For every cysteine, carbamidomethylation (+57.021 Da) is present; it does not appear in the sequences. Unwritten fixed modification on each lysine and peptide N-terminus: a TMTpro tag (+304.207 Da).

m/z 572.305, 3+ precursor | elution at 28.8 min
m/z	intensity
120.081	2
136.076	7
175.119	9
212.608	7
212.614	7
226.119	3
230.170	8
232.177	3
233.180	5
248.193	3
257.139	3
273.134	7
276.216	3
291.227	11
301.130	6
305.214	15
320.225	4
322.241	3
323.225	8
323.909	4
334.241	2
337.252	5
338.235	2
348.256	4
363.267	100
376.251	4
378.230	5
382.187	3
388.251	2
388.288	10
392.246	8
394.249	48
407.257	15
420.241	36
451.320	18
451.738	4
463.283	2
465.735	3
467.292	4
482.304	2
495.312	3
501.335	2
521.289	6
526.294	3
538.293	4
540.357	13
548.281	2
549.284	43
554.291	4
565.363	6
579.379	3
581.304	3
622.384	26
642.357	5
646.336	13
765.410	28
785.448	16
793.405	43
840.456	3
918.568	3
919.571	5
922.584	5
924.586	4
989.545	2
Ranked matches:
#1 DEPFHYGNK (confidence 0.99)
Modified residues: only the fixed ones
Monoisotopic mass: 1713.8972 Da
Intensity explained: 42%
Backbone bonds with an ion: 8 of 8
Stretches of unproven order: none
Matched peaks:
120.081	2	immonium F
136.076	7	immonium Y
175.119	9	unknown
212.608	7	unknown
212.614	7	unknown
226.119	3	unknown
230.170	8	unknown
232.177	3	unknown
233.180	5	unknown
248.193	3	unknown
257.139	3	unknown
273.134	7	unknown
276.216	3	unknown
291.227	11	unknown
301.130	6	unknown
305.214	15	tag ion
320.225	4	unknown
322.241	3	unknown
323.225	8	unknown
323.909	4	unknown
334.241	2	unknown
337.252	5	unknown
338.235	2	unknown
348.256	4	unknown
363.267	100	unknown
376.251	4	unknown
378.230	5	unknown
382.187	3	int. PFH
388.251	2	unknown
388.288	10	unknown
392.246	8	a1
394.249	48	unknown
407.257	15	unknown
420.241	36	b1
451.320	18	y1
451.738	4	unknown
463.283	2	unknown
465.735	3	b5++
467.292	4	unknown
482.304	2	unknown
495.312	3	unknown
501.335	2	unknown
521.289	6	a2
526.294	3	unknown
538.293	4	unknown
540.357	13	unknown
548.281	2	unknown
549.284	43	b2
554.291	4	unknown
565.363	6	y2
579.379	3	unknown
581.304	3	unknown
622.384	26	y3
642.357	5	unknown
646.336	13	b3
765.410	28	a4
785.448	16	y4
793.405	43	b4
840.456	3	unknown
918.568	3	unknown
919.571	5	unknown
922.584	5	unknown
924.586	4	unknown
989.545	2	unknown

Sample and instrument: The sample was obtained from Rattus norvegicus. The sample: material: whole brain. The digesting enzyme was trypsin. Which instrument and fragmentation? Orbitrap Fusion and HCD.